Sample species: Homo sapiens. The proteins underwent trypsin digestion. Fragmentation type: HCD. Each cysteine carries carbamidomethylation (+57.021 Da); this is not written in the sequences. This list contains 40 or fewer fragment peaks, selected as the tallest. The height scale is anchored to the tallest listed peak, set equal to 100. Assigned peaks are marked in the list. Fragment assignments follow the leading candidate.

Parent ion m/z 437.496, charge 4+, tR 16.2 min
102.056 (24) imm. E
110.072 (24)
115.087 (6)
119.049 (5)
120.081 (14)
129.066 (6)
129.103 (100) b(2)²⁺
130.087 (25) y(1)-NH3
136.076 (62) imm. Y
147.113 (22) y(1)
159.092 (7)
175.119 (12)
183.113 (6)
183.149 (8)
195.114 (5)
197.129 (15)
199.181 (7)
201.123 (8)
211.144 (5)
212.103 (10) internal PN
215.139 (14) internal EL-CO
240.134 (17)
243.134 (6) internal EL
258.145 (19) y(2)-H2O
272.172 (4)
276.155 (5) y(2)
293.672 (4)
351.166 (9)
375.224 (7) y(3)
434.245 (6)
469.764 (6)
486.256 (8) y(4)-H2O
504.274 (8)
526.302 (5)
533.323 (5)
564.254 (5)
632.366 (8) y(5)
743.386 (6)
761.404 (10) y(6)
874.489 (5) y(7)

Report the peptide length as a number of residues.
Number of residues: 14.

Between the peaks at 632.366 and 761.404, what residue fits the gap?
With a residue mass of 129.043, glutamate (E) matches the gap of 129.038.

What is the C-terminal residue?
Lysine (K).

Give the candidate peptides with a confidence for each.
KKPNYELLEKEVEK
Estimated confidence: secure, 99%

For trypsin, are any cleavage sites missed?
The number of missed sites is 2: after K1 and K10.

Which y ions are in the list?
y1, y2, y3, y5, y6 and y7.

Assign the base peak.
The annotation at m/z 129.103 is b(2)²⁺, which stands for the first 2 residues (KK), charge 2+.